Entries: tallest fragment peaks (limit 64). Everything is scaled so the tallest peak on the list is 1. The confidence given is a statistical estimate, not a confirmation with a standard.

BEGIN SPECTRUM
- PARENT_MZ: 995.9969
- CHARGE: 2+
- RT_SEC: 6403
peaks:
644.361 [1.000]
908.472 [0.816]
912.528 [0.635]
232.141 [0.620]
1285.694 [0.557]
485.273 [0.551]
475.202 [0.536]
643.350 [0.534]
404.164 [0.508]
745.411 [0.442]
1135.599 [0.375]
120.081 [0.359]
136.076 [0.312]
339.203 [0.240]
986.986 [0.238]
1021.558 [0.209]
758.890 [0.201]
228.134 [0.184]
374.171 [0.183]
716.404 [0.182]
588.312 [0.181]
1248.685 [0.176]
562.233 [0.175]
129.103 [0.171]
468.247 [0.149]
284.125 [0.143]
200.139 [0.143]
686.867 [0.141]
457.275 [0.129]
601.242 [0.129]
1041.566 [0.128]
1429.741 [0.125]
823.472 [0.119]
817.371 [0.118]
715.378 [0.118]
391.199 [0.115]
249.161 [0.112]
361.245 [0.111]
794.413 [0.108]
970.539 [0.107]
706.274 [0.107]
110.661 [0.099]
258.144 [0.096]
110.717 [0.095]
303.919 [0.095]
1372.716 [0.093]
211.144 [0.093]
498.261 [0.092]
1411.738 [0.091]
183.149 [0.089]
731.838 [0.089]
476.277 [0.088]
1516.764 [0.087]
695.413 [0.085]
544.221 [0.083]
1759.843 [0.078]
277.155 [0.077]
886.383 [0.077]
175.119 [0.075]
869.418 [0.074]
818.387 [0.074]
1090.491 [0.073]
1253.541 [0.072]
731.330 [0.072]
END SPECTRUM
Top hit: C[+39.9949]LFASGSPFEPVKLQDGR - 0.40
Observed mass: 1989.979 Da
Matched peaks: {"y8": 912.53, "y2": 232.14, "y11": 1285.69, "KLQD internal": 485.27, "b4": 475.20, "y11²⁺": 643.35, "b3": 404.16, "immonium F": 120.08, "parent-H2O²⁺": 986.99, "PFE internal": 374.17, "y6": 716.40, "y5": 588.31, "b5": 562.23, "y12²⁺": 686.87, "b6-H2O": 601.24, "y9": 1041.57, "y13": 1429.74, "y13²⁺": 715.38, "y15²⁺": 794.41, "y12": 1372.72, "y13-H2O": 1411.74, "b14": 1516.76, "b5-H2O": 544.22, "b16": 1759.84, "y1": 175.12}

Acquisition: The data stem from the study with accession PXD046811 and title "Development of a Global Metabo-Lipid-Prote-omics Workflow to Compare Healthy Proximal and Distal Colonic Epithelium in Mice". The sample material stems from Mus musculus. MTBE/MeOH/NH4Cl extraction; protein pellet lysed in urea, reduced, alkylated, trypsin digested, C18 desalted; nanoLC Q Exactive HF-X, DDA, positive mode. Conditions of this sample: genotype: wild type; health: healthy. Enzymatic digestion was performed using trypsin. The peptide ions were fragmented by HCD; the mass spectrometer was Q Exactive HF-X.